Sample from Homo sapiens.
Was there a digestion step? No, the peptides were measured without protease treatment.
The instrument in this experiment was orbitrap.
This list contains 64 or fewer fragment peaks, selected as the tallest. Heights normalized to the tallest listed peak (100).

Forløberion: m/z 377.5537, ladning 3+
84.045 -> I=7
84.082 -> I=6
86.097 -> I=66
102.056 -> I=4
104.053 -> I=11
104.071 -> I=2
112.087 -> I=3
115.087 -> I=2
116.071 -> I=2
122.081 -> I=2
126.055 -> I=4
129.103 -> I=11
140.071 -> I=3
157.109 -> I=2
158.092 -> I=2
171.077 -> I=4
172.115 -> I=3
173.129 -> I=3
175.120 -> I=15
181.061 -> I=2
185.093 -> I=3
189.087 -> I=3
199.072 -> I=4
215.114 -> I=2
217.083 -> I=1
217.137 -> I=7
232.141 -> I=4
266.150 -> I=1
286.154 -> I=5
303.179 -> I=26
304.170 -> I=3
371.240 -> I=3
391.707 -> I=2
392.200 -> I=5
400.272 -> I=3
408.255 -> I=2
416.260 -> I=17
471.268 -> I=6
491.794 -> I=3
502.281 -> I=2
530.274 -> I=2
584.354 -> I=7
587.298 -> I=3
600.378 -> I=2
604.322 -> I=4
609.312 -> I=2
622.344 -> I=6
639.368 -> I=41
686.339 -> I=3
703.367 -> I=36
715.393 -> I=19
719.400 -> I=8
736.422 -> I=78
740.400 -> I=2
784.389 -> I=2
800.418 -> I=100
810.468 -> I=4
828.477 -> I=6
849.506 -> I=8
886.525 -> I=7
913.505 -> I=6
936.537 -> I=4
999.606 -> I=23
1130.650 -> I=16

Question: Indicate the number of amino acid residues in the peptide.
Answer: 10 amino acid residues.

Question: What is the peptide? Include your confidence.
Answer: MIREGKIAGR (99%)

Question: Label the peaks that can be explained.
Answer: 86.10 (immonium L/I); 303.18 (y3); 999.61 (y9); 715.39 (b6); 416.26 (y4); 1130.65 (parent); 175.12 (y1); 104.05 (immonium M); 886.53 (y8); 217.14 (a2); 84.05 (immonium E-H2O); 584.35 (y6-NH3); 84.08 (immonium K-NH3); 471.27 (int(REGK)); 828.48 (b7); 286.15 (y3-NH3); 232.14 (y2); 102.06 (immonium E); 810.47 (b7-H2O); 112.09 (immonium R-NH3); 587.30 (b5); 491.79 (y9-NH3 2+); 158.09 (y1-NH3); 215.11 (y2-NH3); 530.27 (b4); 502.28 (a4); 157.11 (y1-H2O)

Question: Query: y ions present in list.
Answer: y1, y2, y3, y4, y8 and y9.

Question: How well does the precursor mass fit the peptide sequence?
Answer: The expected m/z is 377.5536, making the error +0.2 ppm.

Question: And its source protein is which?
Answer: RuvB-like 2 (RUVBL2, Q9Y230), residues 62 to 71.

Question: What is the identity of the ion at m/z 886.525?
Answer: m/z 886.525 is labelled y8, which refers to the last 8 residues (REGKIAGR), charge 1+.